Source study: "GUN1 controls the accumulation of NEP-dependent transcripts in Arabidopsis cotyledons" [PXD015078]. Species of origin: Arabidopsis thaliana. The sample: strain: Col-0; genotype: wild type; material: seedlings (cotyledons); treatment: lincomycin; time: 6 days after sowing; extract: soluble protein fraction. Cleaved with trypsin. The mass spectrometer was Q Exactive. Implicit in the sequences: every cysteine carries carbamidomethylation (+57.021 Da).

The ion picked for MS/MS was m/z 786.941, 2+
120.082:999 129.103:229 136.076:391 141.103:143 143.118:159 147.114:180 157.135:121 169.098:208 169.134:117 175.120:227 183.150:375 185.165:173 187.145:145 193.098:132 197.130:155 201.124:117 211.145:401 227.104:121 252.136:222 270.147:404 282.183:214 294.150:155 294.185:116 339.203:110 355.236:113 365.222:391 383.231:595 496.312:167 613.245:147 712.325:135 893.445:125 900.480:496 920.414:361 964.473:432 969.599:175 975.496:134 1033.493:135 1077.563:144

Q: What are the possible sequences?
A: IPATLIADSAAAALM[+15.9949]K
Conf.: high, 99%

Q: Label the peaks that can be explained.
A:
- y1-H2O, 129.10
- y1, 147.11
- a2, 183.15
- b2, 211.15
- int. PAT-H2O, 252.14
- int. PAT, 270.15
- b3, 282.18
- y2, 294.15
- a4, 355.24
- b4-H2O, 365.22
- b4, 383.23
- b5, 496.31
- y9, 893.45
- y10-CH4SO, 900.48
- y10, 964.47
- y11, 1077.56